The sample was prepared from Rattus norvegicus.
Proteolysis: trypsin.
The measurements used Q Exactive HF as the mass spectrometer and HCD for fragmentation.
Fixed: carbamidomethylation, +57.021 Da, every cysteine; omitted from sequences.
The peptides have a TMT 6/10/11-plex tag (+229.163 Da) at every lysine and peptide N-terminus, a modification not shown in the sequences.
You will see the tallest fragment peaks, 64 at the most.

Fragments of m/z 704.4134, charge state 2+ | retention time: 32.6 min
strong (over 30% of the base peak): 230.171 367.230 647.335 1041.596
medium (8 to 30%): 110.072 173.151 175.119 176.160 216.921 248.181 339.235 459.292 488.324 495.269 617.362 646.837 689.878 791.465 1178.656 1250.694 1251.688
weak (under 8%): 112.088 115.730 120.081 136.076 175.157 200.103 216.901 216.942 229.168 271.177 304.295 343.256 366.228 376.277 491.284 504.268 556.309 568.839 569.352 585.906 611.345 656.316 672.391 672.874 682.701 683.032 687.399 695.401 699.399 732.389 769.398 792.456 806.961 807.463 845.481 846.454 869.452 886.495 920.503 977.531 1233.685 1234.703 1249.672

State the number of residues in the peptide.
A total of 10 residues.

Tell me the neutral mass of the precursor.
Mass (neutral) 1406.812 Da, computed as (m/z − 1.00728) × 2.

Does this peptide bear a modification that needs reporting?
No, nothing to report.

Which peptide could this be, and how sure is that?
HPVLDESLIR
Conf.: high, 99%

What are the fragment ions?
y(1)+ at 175.119; y(4)+ at 488.324; y(5)+ at 617.362; y(6)+ at 732.389; y(7)+ at 845.481; y(9)+ at 1041.596; b(1)+ at 367.230; b(5)+ at 791.465; b(6)+ at 920.503; b(7)++ at 504.268; y(2)-NH3+ at 271.177; b(7)-H2O++ at 495.269; a(1)+ at 339.235; p-H2O++ at 695.401; Imm-H at 110.072; Imm-R-NH3 at 112.088; cleaved tag at 230.171

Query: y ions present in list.
y1, y4, y5, y6, y7 and y9.

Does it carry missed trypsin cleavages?
It has none.